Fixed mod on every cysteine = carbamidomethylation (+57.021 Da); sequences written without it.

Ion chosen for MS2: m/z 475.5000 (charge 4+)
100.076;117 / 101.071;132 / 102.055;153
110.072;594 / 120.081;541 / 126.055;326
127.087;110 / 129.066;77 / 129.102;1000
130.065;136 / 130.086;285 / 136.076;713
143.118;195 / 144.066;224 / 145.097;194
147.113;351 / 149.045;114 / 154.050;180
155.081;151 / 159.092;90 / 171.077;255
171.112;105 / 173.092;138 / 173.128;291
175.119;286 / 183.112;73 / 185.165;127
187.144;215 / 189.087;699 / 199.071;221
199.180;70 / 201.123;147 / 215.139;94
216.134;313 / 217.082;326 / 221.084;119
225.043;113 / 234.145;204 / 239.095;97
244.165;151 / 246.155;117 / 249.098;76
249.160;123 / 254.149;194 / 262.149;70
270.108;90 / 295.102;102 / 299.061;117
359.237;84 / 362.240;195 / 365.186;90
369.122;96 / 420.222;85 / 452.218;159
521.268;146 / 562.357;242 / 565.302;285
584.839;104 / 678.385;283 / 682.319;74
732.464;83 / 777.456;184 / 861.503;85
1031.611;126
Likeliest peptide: SEDTAVQHGLEGLSISKK - 90%
Mods: none
Molecular formula: C80H135N23O30
Calculated monoisotopic mass: 1897.9745 Da
Backbone bonds with an ion: 8 of 17
Source protein: Interferon-induced protein with tetratricopeptide repeats 3 (IFIT3, O14879)
Protein positions: 374-391
Residues the ladder does not order: S1-E2, D3-Q7, G9-L10, G12-L13, S14-I15, S16-K17
Assignments:
100.076;117 (?) / 101.071;132 (immonium Q) / 102.055;153 (immonium E)
110.072;594 (immonium H) / 120.081;541 (?) / 126.055;326 (?)
127.087;110 (?) / 129.066;77 (?) / 129.102;1000 (y1-H2O)
130.065;136 (?) / 130.086;285 (y1-NH3) / 136.076;713 (?)
143.118;195 (?) / 144.066;224 (?) / 145.097;194 (?)
147.113;351 (y1) / 149.045;114 (?) / 154.050;180 (?)
155.081;151 (?) / 159.092;90 (?) / 171.077;255 (?)
171.112;105 (?) / 173.092;138 (?) / 173.128;291 (?)
175.119;286 (?) / 183.112;73 (?) / 185.165;127 (?)
187.144;215 (?) / 189.087;699 (a2) / 199.071;221 (b2-H2O)
199.180;70 (?) / 201.123;147 (?) / 215.139;94 (?)
216.134;313 (?) / 217.082;326 (b2) / 221.084;119 (?)
225.043;113 (?) / 234.145;204 (?) / 239.095;97 (?)
244.165;151 (?) / 246.155;117 (?) / 249.098;76 (?)
249.160;123 (?) / 254.149;194 (?) / 262.149;70 (?)
270.108;90 (?) / 295.102;102 (?) / 299.061;117 (?)
359.237;84 (?) / 362.240;195 (y3) / 365.186;90 (?)
369.122;96 (?) / 420.222;85 (?) / 452.218;159 (?)
521.268;146 (?) / 562.357;242 (y5) / 565.302;285 (?)
584.839;104 (y11++) / 678.385;283 (?) / 682.319;74 (?)
732.464;83 (y7) / 777.456;184 (?) / 861.503;85 (y8)
1031.611;126 (y10)

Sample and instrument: The biological source of the sample is Homo sapiens. Sample details: material: primary fibroblasts; treatment: untreated control; extract: cytoplasmic fraction; method: LC-MS/MS data-dependent, Q Exactive, label-free. The peptides come from proteins digested with trypsin. For these spectra the fragmentation method was HCD.